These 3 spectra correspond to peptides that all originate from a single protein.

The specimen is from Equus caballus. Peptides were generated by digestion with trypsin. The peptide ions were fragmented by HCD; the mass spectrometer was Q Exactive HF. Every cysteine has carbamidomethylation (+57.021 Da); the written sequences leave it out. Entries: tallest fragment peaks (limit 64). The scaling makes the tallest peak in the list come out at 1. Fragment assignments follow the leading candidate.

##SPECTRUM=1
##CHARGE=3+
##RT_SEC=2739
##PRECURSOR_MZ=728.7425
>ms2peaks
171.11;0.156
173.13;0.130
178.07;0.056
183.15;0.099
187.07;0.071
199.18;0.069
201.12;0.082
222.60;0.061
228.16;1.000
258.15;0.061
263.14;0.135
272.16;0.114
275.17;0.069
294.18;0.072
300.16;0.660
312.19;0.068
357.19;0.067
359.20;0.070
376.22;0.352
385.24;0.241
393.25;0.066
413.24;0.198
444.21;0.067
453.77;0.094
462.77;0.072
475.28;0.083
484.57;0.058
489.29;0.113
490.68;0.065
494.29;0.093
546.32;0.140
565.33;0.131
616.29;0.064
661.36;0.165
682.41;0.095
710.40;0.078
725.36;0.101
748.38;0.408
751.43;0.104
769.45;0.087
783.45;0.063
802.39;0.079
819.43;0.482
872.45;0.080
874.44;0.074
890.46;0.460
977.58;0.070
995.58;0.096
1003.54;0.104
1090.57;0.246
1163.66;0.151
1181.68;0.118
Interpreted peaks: 171.11: b2, 173.13: internal-TV-CO, 187.07: internal-GE, 201.12: internal-TV, 258.15: y2-NH3, 272.16: a3, 275.17: y2, 300.16: b3, 312.19: internal-PIT, 376.22: y3, 385.24: a4, 413.24: b4, 475.28: y4, 546.32: y5, 661.36: y6, 748.38: y7, 802.39: y8-NH3, 819.43: y8, 872.45: y9-H2O, 890.46: y9, 977.58: b10-H2O, 995.58: b10, 1003.54: y10, 1090.57: y11, 1163.66: b12-H2O, 1181.68: b12
Best hit: LGEIPITVTAVSLAASDAVTQK (prob. 99%)

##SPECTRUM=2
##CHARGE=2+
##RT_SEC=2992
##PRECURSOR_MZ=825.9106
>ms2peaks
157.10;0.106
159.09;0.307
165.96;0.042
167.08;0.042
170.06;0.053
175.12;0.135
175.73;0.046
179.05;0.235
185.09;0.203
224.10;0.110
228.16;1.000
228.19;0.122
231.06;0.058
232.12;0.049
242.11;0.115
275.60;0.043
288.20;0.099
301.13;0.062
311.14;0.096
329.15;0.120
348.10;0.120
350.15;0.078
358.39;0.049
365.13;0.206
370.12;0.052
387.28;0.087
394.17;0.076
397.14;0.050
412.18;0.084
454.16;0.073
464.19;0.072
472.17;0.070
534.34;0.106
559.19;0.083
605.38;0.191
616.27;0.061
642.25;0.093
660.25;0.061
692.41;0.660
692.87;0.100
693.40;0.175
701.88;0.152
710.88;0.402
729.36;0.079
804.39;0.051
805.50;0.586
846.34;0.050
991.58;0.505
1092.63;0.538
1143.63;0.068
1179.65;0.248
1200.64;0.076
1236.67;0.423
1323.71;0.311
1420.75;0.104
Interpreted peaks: 157.10: internal-PS-CO, 159.09: immonium W, 175.12: y1, 185.09: internal-PS, 224.10: internal-PSG-H2O, 231.06: b2, 242.11: internal-PSG, 288.20: y2, 329.15: internal-PSGS, 387.28: y3, 397.14: b4-H2O, 454.16: b5-H2O, 472.17: b5, 534.34: y4, 559.19: b6, 605.38: y5, 616.27: internal-PSGSTW, 642.25: b7-H2O, 660.25: b7, 692.41: y6, 701.88: y13-H2O(2+), 710.88: y13(2+), 805.50: y7, 846.34: b8, 991.58: y8, 1092.63: y9, 1179.65: y10, 1236.67: y11, 1323.71: y12, 1420.75: y13
Best hit: DDPSGSTWLSAFVLR (prob. 99%)

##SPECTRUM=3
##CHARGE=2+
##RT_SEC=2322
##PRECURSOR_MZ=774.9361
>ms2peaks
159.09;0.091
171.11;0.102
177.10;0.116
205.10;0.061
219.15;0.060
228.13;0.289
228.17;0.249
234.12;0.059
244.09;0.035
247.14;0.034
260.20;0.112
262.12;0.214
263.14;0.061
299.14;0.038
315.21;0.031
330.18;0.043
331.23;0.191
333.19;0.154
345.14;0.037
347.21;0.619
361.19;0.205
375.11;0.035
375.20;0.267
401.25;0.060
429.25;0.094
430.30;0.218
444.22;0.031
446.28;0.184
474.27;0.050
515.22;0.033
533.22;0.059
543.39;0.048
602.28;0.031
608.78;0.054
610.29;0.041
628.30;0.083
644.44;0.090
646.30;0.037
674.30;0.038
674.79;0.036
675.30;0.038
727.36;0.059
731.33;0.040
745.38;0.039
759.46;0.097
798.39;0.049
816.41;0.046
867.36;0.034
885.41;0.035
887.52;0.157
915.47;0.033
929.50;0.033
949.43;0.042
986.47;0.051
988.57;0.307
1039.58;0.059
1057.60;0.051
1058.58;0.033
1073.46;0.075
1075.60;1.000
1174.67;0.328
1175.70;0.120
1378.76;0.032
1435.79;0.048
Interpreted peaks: 171.11: b2, 177.10: internal-GF-CO, 205.10: internal-GF, 219.15: internal-FV-CO, 228.13: b3, 244.09: internal-QD, 247.14: internal-FV, 260.20: y2, 262.12: internal-GGF, 331.23: y3, 345.14: internal-TQD, 347.21: a4, 361.19: internal-GGFV, 375.20: b4, 430.30: y4, 446.28: a5, 474.27: b5, 543.39: y5, 644.44: y6, 759.46: y7, 887.52: y8, 988.57: y9, 1057.60: y10-H2O, 1058.58: y10-NH3, 1075.60: y10, 1174.67: y11, 1378.76: y13, 1435.79: y14
Best hit: LGGFVSTQDTIVALK (prob. 99%)

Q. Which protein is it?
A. CD109 antigen (CD109, A0A3Q2H3X2).